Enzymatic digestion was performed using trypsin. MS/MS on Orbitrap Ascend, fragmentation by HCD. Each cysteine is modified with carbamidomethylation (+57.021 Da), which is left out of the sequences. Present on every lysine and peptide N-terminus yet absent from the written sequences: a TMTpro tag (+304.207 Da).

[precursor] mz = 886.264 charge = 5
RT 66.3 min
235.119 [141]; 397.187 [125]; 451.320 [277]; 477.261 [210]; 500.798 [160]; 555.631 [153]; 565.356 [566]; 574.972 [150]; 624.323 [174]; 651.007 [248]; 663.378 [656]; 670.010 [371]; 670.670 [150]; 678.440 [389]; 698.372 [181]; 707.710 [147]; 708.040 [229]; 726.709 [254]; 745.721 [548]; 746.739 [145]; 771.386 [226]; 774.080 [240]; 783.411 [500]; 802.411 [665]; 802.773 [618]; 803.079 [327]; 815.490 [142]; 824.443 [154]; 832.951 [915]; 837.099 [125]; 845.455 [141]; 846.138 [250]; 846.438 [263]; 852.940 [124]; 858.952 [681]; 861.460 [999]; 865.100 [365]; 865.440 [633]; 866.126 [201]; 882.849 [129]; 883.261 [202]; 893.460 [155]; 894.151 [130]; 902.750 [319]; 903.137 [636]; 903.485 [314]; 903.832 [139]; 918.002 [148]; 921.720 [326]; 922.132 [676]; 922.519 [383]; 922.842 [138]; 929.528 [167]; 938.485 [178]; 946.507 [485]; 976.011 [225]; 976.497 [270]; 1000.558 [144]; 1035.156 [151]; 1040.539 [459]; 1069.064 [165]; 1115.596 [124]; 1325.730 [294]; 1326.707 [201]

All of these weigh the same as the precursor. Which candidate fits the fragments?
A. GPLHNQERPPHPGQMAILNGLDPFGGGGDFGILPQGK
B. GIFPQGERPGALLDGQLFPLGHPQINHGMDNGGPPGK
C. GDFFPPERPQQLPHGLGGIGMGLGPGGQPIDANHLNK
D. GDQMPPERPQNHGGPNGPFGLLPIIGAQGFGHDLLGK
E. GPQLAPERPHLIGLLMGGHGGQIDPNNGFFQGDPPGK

C

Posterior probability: 99%
Matched peaks:
- 451.320: y1
- 565.356: y2
- 678.440: y3
- 815.490: y4
- 929.528: y5
- 1000.558: y6
- 500.798: y6^2
- 1115.596: y7
- 1325.730: y9
- 663.378: y9^2
- 832.951: y13^2
- 555.631: y13^3
- 861.460: y14^2
- 918.002: y15^2
- 946.507: y16^2
- 1040.539: y18^2
- 477.261: b2
- 624.323: b3
- 771.386: b4
- 802.411: b11^2
- 858.952: b12^2
- 976.011: b14^2
- 651.007: b14^3
- 670.010: b15^3
- 707.710: b16^3
- 726.709: b17^3
- 745.721: b18^3
- 783.411: b19^3
- 865.100: b22^3
- 824.443: y13-NH3^2
- 852.940: y14-NH3^2
- 882.849: p-NH3^5
- 235.119: internal-PH
- 708.040: b16^3 13C
- 865.440: b22^3 13C